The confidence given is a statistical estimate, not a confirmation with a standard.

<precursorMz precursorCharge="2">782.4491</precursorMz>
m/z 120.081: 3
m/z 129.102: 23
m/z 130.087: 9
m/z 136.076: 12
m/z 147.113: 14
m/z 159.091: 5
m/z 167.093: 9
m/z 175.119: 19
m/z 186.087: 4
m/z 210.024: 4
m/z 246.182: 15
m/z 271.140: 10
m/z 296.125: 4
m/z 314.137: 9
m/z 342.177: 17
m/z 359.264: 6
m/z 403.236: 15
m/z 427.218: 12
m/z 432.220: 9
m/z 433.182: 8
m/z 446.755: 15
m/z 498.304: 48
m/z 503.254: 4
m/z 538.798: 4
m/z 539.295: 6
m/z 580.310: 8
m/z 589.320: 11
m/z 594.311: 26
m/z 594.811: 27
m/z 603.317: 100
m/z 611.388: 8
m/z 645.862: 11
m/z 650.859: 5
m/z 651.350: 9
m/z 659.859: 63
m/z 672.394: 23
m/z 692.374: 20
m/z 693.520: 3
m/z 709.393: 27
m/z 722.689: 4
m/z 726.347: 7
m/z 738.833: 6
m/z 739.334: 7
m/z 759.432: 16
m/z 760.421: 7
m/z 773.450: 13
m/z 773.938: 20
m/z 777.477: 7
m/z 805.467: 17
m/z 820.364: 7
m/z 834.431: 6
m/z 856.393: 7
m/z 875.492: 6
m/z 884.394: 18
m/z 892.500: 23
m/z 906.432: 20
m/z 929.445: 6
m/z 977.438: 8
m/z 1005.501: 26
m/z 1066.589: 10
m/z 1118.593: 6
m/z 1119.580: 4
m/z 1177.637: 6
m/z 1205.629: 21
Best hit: RLIDLH(+57.02)SPSEIVK, probability 90%
Calculated mass: 1562.8780 Da
Share of listed intensity explained: 63%
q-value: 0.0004
Protein: Small ribosomal subunit protein uS10 (RPS20, P60866)
Measured neutral mass: 1562.884 Da
Order not shown by the fragments: R1-D4, P8-S9
Fragment annotation: 603.317 (b10^2), 659.859 (b11^2), 498.304 (b4), 709.393 (b12^2), 594.811 (b10-H2O^2+i), 594.311 (b10-H2O^2), 892.500 (b7), 129.102 (y1-H2O), 672.394 (y6), 1205.629 (b10), 773.938 (precursor-NH3^2), 805.467 (b6), 246.182 (y2), 446.755 (b7^2), 403.236 (b6^2), 147.113 (y1), 427.218 (internal PSEI), 1066.589 (y9), 651.350 (b11-NH3^2), 130.087 (y1-NH3), 314.137 (internal PSE), 611.388 (b5), 777.477 (a6), 359.264 (y3), 1177.637 (a10), 650.859 (b11-H2O^2), 296.125 (internal PSE-H2O), 538.798 (b9^2)

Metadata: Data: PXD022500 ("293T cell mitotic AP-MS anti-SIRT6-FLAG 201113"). The sample under study is from Homo sapiens. Sample conditions: strain: HEK293T; material: cells; treatment: paclitaxel (mitotic arrest); time: mitosis; medium: DMEM with 10% fetal bovine serum; extract: anti-FLAG immunoprecipitation, in-gel digest. Proteolysis: trypsin. The fragmentation method was HCD, and the measurements were made on Q Exactive HF.